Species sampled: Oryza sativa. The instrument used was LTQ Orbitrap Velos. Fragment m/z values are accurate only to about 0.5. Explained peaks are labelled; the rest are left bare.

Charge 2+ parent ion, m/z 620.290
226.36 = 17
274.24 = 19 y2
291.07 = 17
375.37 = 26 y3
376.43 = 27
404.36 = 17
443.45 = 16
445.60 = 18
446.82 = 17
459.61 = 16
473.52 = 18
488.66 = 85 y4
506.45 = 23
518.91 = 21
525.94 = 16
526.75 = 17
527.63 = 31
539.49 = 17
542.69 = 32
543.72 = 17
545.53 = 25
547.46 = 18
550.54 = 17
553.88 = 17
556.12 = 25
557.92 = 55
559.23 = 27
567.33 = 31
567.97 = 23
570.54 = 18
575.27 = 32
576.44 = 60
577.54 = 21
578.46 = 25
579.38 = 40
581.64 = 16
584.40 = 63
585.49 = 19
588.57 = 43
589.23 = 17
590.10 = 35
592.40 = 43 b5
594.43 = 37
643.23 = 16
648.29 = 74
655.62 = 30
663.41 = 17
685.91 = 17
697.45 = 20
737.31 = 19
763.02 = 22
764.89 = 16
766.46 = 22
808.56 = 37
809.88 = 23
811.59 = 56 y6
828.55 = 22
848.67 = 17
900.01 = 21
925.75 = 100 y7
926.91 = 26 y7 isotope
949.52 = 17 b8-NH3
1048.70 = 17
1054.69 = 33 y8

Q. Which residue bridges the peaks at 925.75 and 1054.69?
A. The distance between the peaks is 128.94, which fits the residue mass of glutamate (E), 129.04.

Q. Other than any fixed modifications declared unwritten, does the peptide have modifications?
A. Affirmative: carbamidomethylation on C6.

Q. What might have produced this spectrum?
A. ANENYC[Carbamidomethyl]LTVR (very strong, 99%)

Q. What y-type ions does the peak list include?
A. y2, y3, y4, y6, y7 and y8.

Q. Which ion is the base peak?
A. The ion y7 gives the peak at m/z 925.75; it corresponds to the last 7 residues (NYCLTVR), charge 1+.

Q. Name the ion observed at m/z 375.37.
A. The identity of the m/z 375.37 peak is y3: the last 3 residues (TVR), charge 1+.